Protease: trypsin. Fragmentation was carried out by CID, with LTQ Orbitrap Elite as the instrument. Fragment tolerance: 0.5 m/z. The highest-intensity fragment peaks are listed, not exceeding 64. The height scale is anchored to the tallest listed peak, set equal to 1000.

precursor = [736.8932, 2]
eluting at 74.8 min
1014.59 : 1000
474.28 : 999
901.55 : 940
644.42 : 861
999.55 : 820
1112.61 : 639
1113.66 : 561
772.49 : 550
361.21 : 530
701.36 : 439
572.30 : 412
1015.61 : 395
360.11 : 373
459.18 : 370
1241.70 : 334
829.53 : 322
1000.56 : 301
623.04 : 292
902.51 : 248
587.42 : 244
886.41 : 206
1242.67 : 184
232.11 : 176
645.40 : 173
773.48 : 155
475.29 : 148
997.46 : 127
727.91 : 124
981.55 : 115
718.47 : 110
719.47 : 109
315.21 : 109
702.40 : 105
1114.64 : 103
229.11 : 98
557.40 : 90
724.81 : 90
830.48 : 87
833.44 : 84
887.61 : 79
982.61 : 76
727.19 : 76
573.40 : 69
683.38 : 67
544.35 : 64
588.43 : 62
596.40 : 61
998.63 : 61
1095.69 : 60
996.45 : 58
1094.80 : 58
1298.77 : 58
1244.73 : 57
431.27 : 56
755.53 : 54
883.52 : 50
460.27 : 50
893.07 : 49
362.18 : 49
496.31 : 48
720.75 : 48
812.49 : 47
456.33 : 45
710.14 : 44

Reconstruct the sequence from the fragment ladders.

Precursor neutral mass is 1471.772 Da (m/z 736.8932, charge state 2+).

y series | from C-terminus | start H2O + H+ (19.018):
y2 232.11: +213.09 = maybe G + R, or N + V; order not shown
y3 361.21: +129.10 = E
y4 474.28: +113.07 = L/I
y5 587.42: +113.14 = L/I
y6 644.42: +57.00 = G
y7 772.49: +128.07 = K/Q
y8 901.55: +129.06 = E
y9 1014.59: +113.04 = L/I
y10 1113.66: +99.07 = V
y11 1244.73: +131.07 = M
Taking the last y ion from MH+ leaves 228.05 = maybe D + L/I, or E + V, or M + P, or N + N; order not shown

b series, reading in from the N-terminus, initial value a proton (1.007):
b2 229.11: +228.10 = maybe D + L/I, or E + V, or M + P, or N + N; order not shown
b3 360.11: +131.00 = M
b4 459.18: +99.07 = V
b5 572.30: +113.12 = L/I
b6 701.36: +129.06 = E
b7 829.53: +128.17 = K/Q
b8 886.41: +56.88 = G
b9 999.55: +113.14 = L/I
b10 1112.61: +113.06 = L/I
b11 1241.70: +129.09 = E
b12 1298.77: +57.07 = G
Delta (MH+ - H2O - last b): 156.00 = R

Combined: [228.10 Da]MVLE(K/Q)GLLEGR. These steps give only the mass of each gap. Any L could be I.

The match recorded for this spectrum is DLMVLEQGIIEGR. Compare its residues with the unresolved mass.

- DL: calculated 228.111, observed 228.10
Peptide mass: 1471.770 Da (calculated).

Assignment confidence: 0.99
Peak annotations: {"229.11": "b2", "232.11": "y2", "360.11": "b3", "361.21": "y3", "362.18": "y3 M+1", "431.27": "a4", "456.33": "y4-18", "459.18": "b4", "460.27": "b4 M+1", "474.28": "y4", "475.29": "y4 M+1", "544.35": "a5", "557.40": "y10^2", "572.30": "b5", "573.40": "b5 M+1", "587.42": "y5", "588.43": "y5 M+1", "623.04": "y11^2", "644.42": "y6", "645.40": "y6 M+1", "683.38": "b6-18", "701.36": "b6", "702.40": "b6 M+1", "727.91": "p-18^2", "755.53": "y7-17", "772.49": "y7", "773.48": "y7 M+1", "812.49": "b7-17", "829.53": "b7", "830.48": "b7 M+1", "883.52": "y8-18", "886.41": "b8", "887.61": "b8 M+1", "901.55": "y8", "902.51": "y8 M+1", "981.55": "b9-18", "997.46": "y9-17", "998.63": "y9-17 M+1", "999.55": "b9", "1000.56": "b9 M+1", "1014.59": "y9", "1015.61": "y9 M+1", "1112.61": "b10", "1113.66": "y10", "1114.64": "y10 M+1", "1241.70": "b11", "1242.67": "b11 M+1", "1244.73": "y11", "1298.77": "b12"}